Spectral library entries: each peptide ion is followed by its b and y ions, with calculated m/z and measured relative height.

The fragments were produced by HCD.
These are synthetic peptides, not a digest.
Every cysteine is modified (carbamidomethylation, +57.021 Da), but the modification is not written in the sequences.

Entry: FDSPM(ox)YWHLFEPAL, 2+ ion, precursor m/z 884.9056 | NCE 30
132.102 4% <y1>,
203.139 13% <y2>,
263.103 18% <b2>,
300.192 100% <y3>,
350.135 8% <b3>,
429.234 8% <y4>,
594.223 3% <b5>,
710.342 9% <y11^2>,
735.313 5% <b11^2>,
783.840 4% <b12^2>,
826.446 6% <y7>,
943.365 5% <b7>,
1080.424 9% <b8>,
1193.508 7% <b9>,
1340.577 10% <b10>,
1469.620 36% <b11>

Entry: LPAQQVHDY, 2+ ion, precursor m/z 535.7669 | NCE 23
182.081 2% <y1>,
211.144 8% <b2>,
282.181 3% <b3>,
297.108 7% <y2>,
387.716 12% <b7^2>,
410.240 3% <b4>,
430.698 5% <y7^2>,
434.167 7% <y3>,
445.230 25% <b8^2>,
479.225 100% <y8^2>,
533.235 3% <y4>,
538.298 2% <b5>,
637.367 6% <b6>,
661.294 4% <y5>,
774.426 7% <b7>,
789.353 6% <y6>,
860.390 20% <y7>,
957.442 12% <y8>

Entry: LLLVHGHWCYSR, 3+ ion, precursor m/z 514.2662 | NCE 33
175.119 10% <y1>,
227.175 41% <b2>,
262.151 3% <y2>,
340.259 5% <b3>,
386.166 3% <y5^2>,
425.214 8% <y3>,
454.695 11% <y6^2>,
483.206 16% <y7^2>,
551.735 100% <y8^2>,
585.245 22% <y4>,
601.270 29% <y9^2>,
657.812 39% <y10^2>,
714.354 16% <y11^2>,
771.324 35% <y5>,
908.383 25% <y6>,
965.405 58% <y7>,
1102.464 13% <y8>

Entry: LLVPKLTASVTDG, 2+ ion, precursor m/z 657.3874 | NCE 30
191.066 19% <y2>,
227.175 100% <b2>,
292.114 25% <y3>,
326.244 15% <b3>,
391.182 1% <y4>,
462.300 1% <b9^2>,
494.769 4% <y10^2>,
544.303 2% <y11^2>,
562.358 3% <b11^2>,
664.476 2% <b6>,
765.523 2% <b7>,
836.560 3% <b8>,
891.478 1% <y9>,
923.592 9% <b9>,
988.531 36% <y10>,
1022.661 7% <b10>,
1087.599 7% <y11>,
1123.708 1% <b11>

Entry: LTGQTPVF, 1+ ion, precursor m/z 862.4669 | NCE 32
166.086 3% <y1>,
215.139 25% <b2>,
265.155 17% <y2>,
272.160 3% <b3>,
362.207 100% <y3>,
400.219 22% <b4>,
463.255 34% <y4>,
501.267 37% <b5>,
598.320 3% <b6>,
697.388 4% <b7>

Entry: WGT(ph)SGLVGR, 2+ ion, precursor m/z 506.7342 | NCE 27
175.119 6% <y1>,
232.140 54% <y2>,
244.108 37% <b2>,
294.677 1% <y6^2>,
331.209 45% <y3>,
425.122 28% <b3>,
444.293 28% <y4>,
501.314 88% <y5>,
512.154 2% <b4>,
588.346 100% <y6>,
769.360 16% <y7>,
781.328 2% <b7>,
826.382 54% <y8>

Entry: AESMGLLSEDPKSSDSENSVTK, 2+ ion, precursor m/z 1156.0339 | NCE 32
147.113 7% <y1>,
201.087 7% <b2>,
248.160 20% <y2>,
288.119 13% <b3>,
347.229 5% <y3>,
434.261 7% <y4>,
476.181 6% <b5>,
548.304 9% <y5>,
589.265 13% <b6>,
639.812 11% <y12^2>,
702.349 7% <b7>,
764.378 15% <y7>,
789.381 5% <b8>,
805.363 7% <y15^2>,
861.905 7% <y16^2>,
879.405 3% <y8>,
946.958 8% <y18^2>,
966.437 11% <y9>,
1012.478 5% <y19^2>,
1033.451 5% <b10>,
1053.469 19% <y10>,
1055.994 7% <y20^2>,
1181.564 3% <y11>,
1278.617 100% <y12>,
1345.630 3% <b13>,
1393.644 8% <y13>,
1522.687 5% <y14>,
1609.719 20% <y15>,
1722.803 8% <y16>

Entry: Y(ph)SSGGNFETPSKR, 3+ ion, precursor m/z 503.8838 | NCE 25
175.119 2% <y1>,
244.153 2% <y4^2>,
294.677 4% <y5^2>,
331.069 11% <b2>,
418.101 4% <b3>,
432.732 3% <y7^2>,
487.299 12% <y4>,
489.754 5% <y8^2>,
518.265 11% <y9^2>,
546.775 40% <y10^2>,
588.346 8% <y5>,
590.291 100% <y11^2>,
633.807 33% <y12^2>,
717.389 8% <y6>,
864.457 3% <y7>

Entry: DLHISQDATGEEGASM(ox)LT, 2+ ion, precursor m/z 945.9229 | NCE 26
366.177 67% <b3>,
380.185 67% <y3>,
467.217 67% <y4>,
479.261 67% <b4>,
595.276 33% <y6>,
648.789 33% <b12^2>,
677.299 67% <b13^2>,
712.818 67% <b14^2>,
724.318 33% <y7>,
756.334 67% <b15^2>,
809.379 67% <b7>,
829.852 67% <b16^2>,
880.416 100% <b8>,
886.394 67% <b17^2>,
981.464 67% <b9>,
1167.528 67% <b11>,
1296.570 67% <b12>,
1424.629 67% <b14>

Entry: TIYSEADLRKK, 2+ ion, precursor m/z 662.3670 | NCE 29
147.113 9% <y1>,
215.139 44% <b2>,
275.208 3% <y2>,
378.202 7% <b3>,
430.253 4% <y7^2>,
473.769 10% <y8^2>,
544.393 22% <y4>,
555.301 61% <y9^2>,
611.843 9% <y10^2>,
659.420 9% <y5>,
730.457 19% <y6>,
859.500 17% <y7>,
946.532 45% <y8>,
1109.595 100% <y9>,
1177.621 7% <b10>

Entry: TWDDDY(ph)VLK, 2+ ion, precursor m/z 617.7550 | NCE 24
147.113 5% <y1>,
260.197 3% <y2>,
288.134 41% <b2>,
359.165 5% <y5^2>,
359.265 2% <y3>,
403.161 6% <b3>,
567.231 16% <y8^2>,
602.295 3% <y4>,
717.322 4% <y5>,
832.349 14% <y6>,
947.376 100% <y7>,
1133.455 4% <y8>